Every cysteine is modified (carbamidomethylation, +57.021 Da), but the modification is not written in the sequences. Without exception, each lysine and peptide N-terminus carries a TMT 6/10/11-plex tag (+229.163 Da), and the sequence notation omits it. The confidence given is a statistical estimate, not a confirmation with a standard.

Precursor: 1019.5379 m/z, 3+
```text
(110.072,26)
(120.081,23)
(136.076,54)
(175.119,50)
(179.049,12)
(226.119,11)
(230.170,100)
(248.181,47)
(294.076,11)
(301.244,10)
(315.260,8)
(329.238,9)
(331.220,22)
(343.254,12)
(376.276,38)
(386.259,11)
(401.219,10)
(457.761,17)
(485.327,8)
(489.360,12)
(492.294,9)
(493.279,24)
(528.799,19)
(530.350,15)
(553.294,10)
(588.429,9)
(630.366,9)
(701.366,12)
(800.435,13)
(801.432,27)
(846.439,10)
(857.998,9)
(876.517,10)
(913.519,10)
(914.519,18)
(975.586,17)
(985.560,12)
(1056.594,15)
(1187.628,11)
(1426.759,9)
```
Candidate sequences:
#1 GVSAQELAAMAQVLQEQAVAVEASDRR (90%)
Mods: only the fixed ones | Molecular formula: C125[13C]4H219N38[15N]O44S | Intensity explained: 35% | Bond coverage: 8 of 26 | Order not fixed by the main ion series: G1-V2, S3-E6, A11-D25
Assignments: 175.119 (y(1)), 230.170 (tag ion), 331.220 (y(2)), 386.259 (b(2)), 801.432 (b(6)), 914.519 (b(7)), 985.560 (b(8)), 1056.594 (b(9)), 1187.628 (b(10))

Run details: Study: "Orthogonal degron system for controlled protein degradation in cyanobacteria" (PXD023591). Derived from Synechococcus elongatus PCC 7942 = FACHB-805. Acetone precipitation, TFE-assisted reduction/alkylation, trypsin/LysC digestion, C18 StageTip cleanup, TMT labelling and pooling; nanoLC C18 125-min gradient on Q Exactive HF-X, top-15 HCD DDA. Sample details: strain: PCC 7942; method: TMT labelling, nanoLC-MS/MS Q Exactive HF-X, HCD DDA; mixed conditions: uninduced, 2 h induced, 4 h induced degron system (3 replicates each). Protein digestion was performed with trypsin.